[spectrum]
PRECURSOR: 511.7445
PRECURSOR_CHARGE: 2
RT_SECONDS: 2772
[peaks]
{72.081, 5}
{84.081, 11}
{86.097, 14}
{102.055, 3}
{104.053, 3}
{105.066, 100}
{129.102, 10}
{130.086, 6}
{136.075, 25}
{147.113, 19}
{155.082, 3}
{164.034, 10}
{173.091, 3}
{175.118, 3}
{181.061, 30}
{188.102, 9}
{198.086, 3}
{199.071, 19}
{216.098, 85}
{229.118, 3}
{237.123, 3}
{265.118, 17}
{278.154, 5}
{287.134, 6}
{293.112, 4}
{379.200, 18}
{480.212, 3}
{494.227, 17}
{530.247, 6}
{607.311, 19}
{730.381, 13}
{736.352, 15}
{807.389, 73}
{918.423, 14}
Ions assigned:
147.113 y1+
278.154 y2+
379.200 y3+
494.227 y4+
607.311 y5+
736.352 y6+
807.389 y7+
216.098 b2+
287.134 b3+
129.102 y1-H2O+
130.086 y1-NH3+
918.423 y8-NH3+
198.086 b2-H2O+
199.071 b2-NH3+
188.102 a2+
229.118 internal-ID
84.081 K-NH3 immonium
86.097 L/I immonium
102.055 E immonium
104.053 M immonium
Sequences that fit:
1) SQAEIDTMK - 0.99
Modifications: none
Elemental formula: C41H71N11O17S
Theoretical neutral mass: 1021.4750 Da
Error: -0.6 ppm
Explained intensity: 61%
Bond coverage: 7 of 8
Protein match: Fucoxanthin chl a/c light-harvesting protein (Lhcr4, B8C0K3)
Residues: 164-172
Observed mass: 1021.474 Da

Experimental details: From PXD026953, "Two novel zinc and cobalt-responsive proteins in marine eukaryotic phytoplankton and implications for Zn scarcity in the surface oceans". Sample details: organism: Thalassiosira pseudonana; strain: CCMP1335; material: whole cells; treatment: zinc added (no cobalt); time: log phase; medium: EDTA-buffered trace metal seawater medium. Digestion protease: trypsin. Instrument | Q Exactive.